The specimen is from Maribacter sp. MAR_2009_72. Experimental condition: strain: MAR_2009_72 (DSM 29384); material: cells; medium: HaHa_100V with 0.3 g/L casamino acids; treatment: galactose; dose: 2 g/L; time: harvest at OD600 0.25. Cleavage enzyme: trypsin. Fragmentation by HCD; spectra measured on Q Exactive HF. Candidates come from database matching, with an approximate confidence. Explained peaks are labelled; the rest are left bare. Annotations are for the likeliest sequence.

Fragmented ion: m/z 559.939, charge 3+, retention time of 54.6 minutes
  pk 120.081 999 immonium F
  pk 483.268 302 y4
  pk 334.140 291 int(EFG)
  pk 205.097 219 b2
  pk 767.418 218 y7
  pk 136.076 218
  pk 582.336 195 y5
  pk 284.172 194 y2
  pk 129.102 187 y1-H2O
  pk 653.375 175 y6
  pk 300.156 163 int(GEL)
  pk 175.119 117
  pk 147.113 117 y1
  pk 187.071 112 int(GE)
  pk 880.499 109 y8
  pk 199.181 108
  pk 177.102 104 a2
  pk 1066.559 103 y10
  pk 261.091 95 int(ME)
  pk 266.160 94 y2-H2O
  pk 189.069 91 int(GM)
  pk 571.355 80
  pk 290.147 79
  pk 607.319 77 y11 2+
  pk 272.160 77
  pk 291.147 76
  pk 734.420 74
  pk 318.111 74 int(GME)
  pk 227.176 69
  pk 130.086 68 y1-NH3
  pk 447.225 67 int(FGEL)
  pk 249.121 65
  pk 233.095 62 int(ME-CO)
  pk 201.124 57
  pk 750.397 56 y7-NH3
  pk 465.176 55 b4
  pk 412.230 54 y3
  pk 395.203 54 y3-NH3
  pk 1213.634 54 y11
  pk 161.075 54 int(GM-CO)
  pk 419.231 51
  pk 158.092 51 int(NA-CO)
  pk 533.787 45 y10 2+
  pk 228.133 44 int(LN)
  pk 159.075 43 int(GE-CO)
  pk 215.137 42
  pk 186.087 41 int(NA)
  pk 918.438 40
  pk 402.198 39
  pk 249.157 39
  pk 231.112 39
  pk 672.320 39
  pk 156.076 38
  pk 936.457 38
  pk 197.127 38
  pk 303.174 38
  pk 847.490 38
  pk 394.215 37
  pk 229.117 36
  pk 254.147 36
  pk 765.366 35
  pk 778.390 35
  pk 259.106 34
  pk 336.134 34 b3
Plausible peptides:
  FGMEFGELNAVAQHK (0.99)
PTMs: none
Monoisotopic mass: 1676.7981 Da
Matched intensity: 73%
Bond coverage: 12 of 14
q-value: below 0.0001
Observed mass: 1676.795 Da